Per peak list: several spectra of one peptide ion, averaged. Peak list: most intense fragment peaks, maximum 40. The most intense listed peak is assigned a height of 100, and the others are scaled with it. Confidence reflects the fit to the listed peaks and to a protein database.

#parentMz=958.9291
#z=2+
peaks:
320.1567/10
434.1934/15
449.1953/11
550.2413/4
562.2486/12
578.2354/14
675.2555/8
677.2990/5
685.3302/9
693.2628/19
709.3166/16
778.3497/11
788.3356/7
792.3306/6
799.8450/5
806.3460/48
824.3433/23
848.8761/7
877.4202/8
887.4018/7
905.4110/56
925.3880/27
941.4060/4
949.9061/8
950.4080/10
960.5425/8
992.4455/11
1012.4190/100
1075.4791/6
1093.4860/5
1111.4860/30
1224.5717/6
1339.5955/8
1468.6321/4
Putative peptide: GYVEEDLVSTDFQGDSR, 0.99
Modified residues: none; Explained intensity: 93%; Protein: Glyceraldehyde-3-phosphate dehydrogenase 3, cytosolic (GAPC3, Q43247); Position in protein: 277-293; Taxon: Zea mays; Order not shown by the fragments: G1-Y2, G14-R17
Peak annotations: y9 at 1012.4190 | b8 at 905.4110 | b7 at 806.3460 | y10 at 1111.4860 | y8 at 925.3880 | y7 at 824.3433 | b6 at 693.2628 | y6 at 709.3166 | y4 at 434.1934 | b5 at 578.2354 | y5 at 562.2486 | a7 at 778.3497 | b9 at 992.4455 | b4 at 449.1953 | precursor-NH3++ at 950.4080 | b3 at 320.1567 | y12 at 1339.5955 | a8 at 877.4202 | precursor-H2O++ at 949.9061 | b6-H2O at 675.2555 | b7-H2O at 788.3356 | y15++ at 848.8761 | b8-H2O at 887.4018 | y11 at 1224.5717 | b10-H2O at 1075.4791 | b10 at 1093.4860 | y13 at 1468.6321 | a5 at 550.2413

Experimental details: The biological material was derived from Zea mays. The peptide ions were fragmented by CID.